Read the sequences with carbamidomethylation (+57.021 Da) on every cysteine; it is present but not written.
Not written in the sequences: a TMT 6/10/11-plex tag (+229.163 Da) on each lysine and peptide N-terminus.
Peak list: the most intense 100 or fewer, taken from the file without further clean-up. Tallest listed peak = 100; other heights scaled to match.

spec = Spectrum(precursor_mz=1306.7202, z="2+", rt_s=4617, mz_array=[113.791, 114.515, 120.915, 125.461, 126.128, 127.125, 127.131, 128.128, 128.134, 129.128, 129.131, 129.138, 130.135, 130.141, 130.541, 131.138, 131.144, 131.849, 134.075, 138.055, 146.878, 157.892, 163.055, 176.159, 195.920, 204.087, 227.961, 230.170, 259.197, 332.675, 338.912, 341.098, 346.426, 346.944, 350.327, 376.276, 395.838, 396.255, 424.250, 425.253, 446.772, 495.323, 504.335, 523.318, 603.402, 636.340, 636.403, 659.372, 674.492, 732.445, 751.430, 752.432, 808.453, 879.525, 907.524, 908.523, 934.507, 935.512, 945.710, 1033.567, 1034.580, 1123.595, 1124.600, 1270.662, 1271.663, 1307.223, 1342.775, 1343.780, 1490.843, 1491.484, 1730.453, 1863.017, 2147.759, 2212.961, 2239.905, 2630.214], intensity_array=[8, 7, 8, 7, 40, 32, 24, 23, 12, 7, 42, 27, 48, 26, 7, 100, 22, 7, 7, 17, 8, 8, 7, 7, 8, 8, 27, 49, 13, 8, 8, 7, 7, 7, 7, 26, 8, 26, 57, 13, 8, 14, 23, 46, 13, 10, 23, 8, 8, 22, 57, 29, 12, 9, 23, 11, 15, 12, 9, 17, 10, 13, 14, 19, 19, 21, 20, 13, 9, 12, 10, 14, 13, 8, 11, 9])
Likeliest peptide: GHVIDGVSEFPLVVSDEVQK (secure, 99%)
Chemical formula: C112[13C]8H192N26[15N]2O36
Error: -0.2 ppm
Backbone bonds with an ion: 14 of 19
Neutral mass: 2611.426 Da
What each peak is:
131.138	reporter
424.250	b2
751.430	b5
230.170	cleaved tag
130.135	reporter
523.318	b3
129.131	reporter
126.128	reporter
127.125	reporter
752.432	b5+i
129.138	reporter
396.255	a2
130.141	reporter
376.276	y1
127.131	reporter
636.403	b4
504.335	y2
907.524	b7
128.128	reporter
732.445	y4
131.144	reporter
1342.775	y10
1270.662	b10
1271.663	b10+i
1033.567	y7
934.507	y6
495.323	a3
1124.600	b9+i
1123.595	b9
1343.780	y10+i
259.197	a1
603.402	y3
425.253	b2+i
128.134	reporter
808.453	b6
935.512	y6+i
908.523	b7+i
879.525	a7
129.128	reporter

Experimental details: Sample: Drosophila melanogaster. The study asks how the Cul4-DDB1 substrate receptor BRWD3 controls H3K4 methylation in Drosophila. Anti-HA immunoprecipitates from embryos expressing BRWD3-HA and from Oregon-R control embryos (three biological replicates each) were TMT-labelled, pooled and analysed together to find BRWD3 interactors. 18-24 h embryos lysed in NP40 buffer; anti-HA magnetic bead IP; methanol/chloroform precipitation, trypsin digestion, TMT10plex labelling, pooled; MudPIT (C18/SCX) nanoLC-MS/MS with data-dependent HCD on Orbitrap. Sample conditions: material: embryos; time: 18-24 h after egg laying; extract: anti-HA immunoprecipitation; mixed conditions: BRWD3-HA IP and Oregon-R control IP, 3 replicates each. The digesting enzyme was trypsin. Mass spectrometer: Orbitrap Fusion. Fragmentation method: HCD.